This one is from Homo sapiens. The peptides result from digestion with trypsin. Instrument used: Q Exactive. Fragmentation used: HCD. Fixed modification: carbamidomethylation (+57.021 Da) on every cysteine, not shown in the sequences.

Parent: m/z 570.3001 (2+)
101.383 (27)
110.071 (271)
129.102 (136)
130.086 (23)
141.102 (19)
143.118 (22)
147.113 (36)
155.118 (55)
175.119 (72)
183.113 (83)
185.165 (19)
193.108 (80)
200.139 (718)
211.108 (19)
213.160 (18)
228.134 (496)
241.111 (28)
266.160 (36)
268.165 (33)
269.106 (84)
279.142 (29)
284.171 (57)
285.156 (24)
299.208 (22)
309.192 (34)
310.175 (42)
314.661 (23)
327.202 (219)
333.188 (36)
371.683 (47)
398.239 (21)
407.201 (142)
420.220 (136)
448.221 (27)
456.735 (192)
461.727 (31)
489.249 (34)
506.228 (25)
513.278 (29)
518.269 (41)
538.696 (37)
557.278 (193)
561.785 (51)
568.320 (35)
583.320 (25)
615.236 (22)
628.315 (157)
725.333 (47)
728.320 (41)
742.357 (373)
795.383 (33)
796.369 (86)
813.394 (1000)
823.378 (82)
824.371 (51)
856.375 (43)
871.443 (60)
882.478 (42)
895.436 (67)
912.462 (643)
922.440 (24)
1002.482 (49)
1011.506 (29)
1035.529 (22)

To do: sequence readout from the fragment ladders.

The uncharged mass of the precursor at m/z 570.3001 (2+) is 1138.586 Da.

Series: y; read from: C-terminus; start: water plus a proton (19.018):
y1 175.119: +156.101 = R
y3 333.188: +158.069 = tentatively A + S, or G + T, order unknown
y4 420.220: +87.032 = S
y5 557.278: +137.058 = H
y6 628.315: +71.037 = A
y7 742.357: +114.042 = N
y8 813.394: +71.037 = A
y9 912.462: +99.068 = V
Last y -> MH+ (whole peptide): 227.13 = tentatively A + R, or L/I + N, or Q + V, order unknown

b-ion series, N-terminus onward, starting at 1.007 (a proton):
b2 228.134: +227.127 = tentatively A + R, or L/I + N, or Q + V, order unknown
b3 327.202: +99.068 = V
b4 398.239: +71.037 = A
b6 583.320: +185.081 = tentatively A + N, or G + Q, order unknown

So far the sequence reads [gap 227.127]VANAHS[gap 158.069]R, with masses in place of the unread parts.

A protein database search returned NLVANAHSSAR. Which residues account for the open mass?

NL weighs 227.127, for the gap of 227.127.
SA weighs 158.069, for the gap of 158.069.
Calculated mass 1138.584 Da; observed 1138.586 Da.

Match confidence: confident
Peaks accounted for:
y8: 813.394
a2: 200.139
y9: 912.462
b2: 228.134
y7: 742.357
imm(H): 110.071
b3: 327.202
y5: 557.278
y9 2+: 456.735
y6: 628.315
y8 2+: 407.201
y4: 420.220
y8-NH3: 796.369
y1: 175.119
y9-NH3: 895.436
parent-NH3 2+: 561.785
y7-NH3: 725.333
y7 2+: 371.683
b3-NH3: 310.175
y3: 333.188
b3-H2O: 309.192
y8-H2O: 795.383
y5 2+: 279.142
y10 2+: 513.278
y9-NH3 2+: 448.221
b6: 583.320
int VAN: 285.156
y6 2+: 314.661
a3: 299.208
b4: 398.239
b2-NH3: 211.108
int LV-CO: 185.165
int LV: 213.160